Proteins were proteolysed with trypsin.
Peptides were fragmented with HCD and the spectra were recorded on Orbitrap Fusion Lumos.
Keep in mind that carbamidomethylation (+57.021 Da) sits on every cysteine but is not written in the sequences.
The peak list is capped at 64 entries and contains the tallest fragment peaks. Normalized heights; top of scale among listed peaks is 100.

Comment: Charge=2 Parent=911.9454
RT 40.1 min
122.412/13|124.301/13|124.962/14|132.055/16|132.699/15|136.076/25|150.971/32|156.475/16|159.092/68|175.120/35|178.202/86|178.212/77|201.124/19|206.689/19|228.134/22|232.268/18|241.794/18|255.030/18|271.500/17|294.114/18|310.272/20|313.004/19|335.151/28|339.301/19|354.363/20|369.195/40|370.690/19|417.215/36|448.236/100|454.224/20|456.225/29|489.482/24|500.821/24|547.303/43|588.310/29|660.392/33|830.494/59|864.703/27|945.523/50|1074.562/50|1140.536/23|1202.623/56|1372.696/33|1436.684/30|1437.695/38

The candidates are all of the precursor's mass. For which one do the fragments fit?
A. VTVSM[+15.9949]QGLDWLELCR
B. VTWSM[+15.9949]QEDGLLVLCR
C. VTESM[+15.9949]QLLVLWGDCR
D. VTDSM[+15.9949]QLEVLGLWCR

Candidate B: VTWSM[+15.9949]QEDGLLVLCR. Number of matched b and y ions: 5 for A, 11 for B, 3 for C and 3 for D.

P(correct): 0.99
Fragment annotation: 159.092 [immonium W]; 175.120 [y1]; 201.124 [b2]; 335.151 [y2]; 369.195 [b3-18]; 448.236 [y3]; 456.225 [b4-18]; 547.303 [y4]; 660.392 [y5]; 830.494 [y7]; 945.523 [y8]; 1074.562 [y9]; 1202.623 [y10]; 1372.696 [y12-64]; 1436.684 [y12]; 1437.695 [y12 13C]